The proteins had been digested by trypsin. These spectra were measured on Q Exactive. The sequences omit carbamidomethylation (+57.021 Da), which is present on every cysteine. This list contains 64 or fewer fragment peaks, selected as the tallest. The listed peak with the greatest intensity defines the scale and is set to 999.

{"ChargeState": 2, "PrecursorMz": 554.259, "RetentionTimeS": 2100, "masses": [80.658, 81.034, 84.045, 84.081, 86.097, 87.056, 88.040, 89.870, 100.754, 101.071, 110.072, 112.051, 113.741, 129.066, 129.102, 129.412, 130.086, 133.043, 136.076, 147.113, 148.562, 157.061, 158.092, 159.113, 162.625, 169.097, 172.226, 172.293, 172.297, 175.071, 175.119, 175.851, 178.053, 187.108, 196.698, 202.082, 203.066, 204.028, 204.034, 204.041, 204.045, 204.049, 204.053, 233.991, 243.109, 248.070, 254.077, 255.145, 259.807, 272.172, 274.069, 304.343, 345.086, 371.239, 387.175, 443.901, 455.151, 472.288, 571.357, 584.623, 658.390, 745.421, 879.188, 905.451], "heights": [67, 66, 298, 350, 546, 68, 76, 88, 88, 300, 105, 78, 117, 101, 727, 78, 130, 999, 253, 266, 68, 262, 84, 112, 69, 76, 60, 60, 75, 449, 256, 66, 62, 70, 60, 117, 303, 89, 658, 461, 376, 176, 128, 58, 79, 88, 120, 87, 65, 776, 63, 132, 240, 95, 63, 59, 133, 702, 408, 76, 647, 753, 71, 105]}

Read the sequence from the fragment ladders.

Precursor record: m/z 554.259 | charge 2+ | neutral mass 1106.503 Da.

y series, reading in from the C-terminus, initial value water plus a proton (19.018):
y1 175.119: +156.101 = R
y2 272.172: +97.053 = P
y3 371.239: +99.067 = V
y4 472.288: +101.049 = T
y5 571.357: +99.069 = V
y6 658.390: +87.033 = S
y7 745.421: +87.031 = S
y8 905.451: +160.030 = C(+57.02)
MH+ minus the last y ion: 202.06 = a gap that could be A + M, or D + S

Reading, N- to C-terminus: <202.06>CSSVTVPR (unresolved stretches are given as masses).

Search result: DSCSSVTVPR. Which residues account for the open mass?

DS weighs 202.059, for the gap of 202.06.
Calculated mass 1106.503 Da; observed 1106.503 Da.

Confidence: 99%
Assigned peaks: 175.119 y1; 272.172 y2; 371.239 y3; 472.288 y4; 571.357 y5; 658.390 y6; 745.421 y7; 905.451 y8; 203.066 b2; 158.092 y1-NH3; 255.145 y2-NH3; 345.086 b3-H2O; 88.040 a1; 175.071 a2; 133.043 imm. C(cam)